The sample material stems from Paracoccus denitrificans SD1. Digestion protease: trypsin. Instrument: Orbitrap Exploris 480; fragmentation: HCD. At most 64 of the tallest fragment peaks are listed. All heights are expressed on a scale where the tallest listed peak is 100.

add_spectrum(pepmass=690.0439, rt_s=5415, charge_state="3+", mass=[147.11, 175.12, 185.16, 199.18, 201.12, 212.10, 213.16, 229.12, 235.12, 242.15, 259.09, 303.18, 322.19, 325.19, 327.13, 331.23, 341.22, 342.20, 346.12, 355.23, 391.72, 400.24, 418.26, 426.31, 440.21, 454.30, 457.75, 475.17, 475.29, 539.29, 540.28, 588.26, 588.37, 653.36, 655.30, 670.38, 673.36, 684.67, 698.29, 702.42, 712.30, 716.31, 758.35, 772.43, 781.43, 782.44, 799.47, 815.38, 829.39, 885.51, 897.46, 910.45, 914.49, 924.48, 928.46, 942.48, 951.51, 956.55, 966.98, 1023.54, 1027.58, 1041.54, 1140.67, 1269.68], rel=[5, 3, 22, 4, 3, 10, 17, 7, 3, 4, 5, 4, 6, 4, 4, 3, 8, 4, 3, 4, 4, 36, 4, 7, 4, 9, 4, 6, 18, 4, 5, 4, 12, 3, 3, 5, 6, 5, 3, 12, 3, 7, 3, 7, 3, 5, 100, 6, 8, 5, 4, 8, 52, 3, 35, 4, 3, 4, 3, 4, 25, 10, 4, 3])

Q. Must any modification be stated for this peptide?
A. None to report.

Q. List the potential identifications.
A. VLAGLSEEELLDPNLGSALK
ID confidence: high, 99%

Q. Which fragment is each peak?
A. y1 = 147.11, y3 = 331.23, y4 = 418.26, y5 = 475.29, y6 = 588.37, y7 = 702.42, y8 = 799.47, y8^2+ = 400.24, y9 = 914.49, y9^2+ = 457.75, y10 = 1027.58, y11 = 1140.67, b2 = 213.16, b4 = 341.22, b5 = 454.30, b7 = 670.38, b9 = 928.46, b10 = 1041.54, y4-17^2+ = 201.12, y8-17 = 782.44, y8-17^2+ = 391.72, y9-17 = 897.46, b9-18 = 910.45, b10-18 = 1023.54, a2 = 185.16, a5 = 426.31, int(PN) = 212.10, int(LD) = 229.12, int(LAG) = 242.15, int(EE) = 259.09, int(PNL) = 325.19, int(DPN) = 327.13, int(LLD) = 342.20, int(SEE) = 346.12, int(LAGL) = 355.23, int(LDPN) = 440.21, int(SEEE) = 475.17, int(PNLGSA) = 540.28

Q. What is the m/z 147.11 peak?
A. Ion y1 is the peak at m/z 147.11: the last residue (K), charge 1+.

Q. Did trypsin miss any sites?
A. There are none.

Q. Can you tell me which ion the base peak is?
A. It is y8 at m/z 799.47: the last 8 residues (PNLGSALK), charge 1+.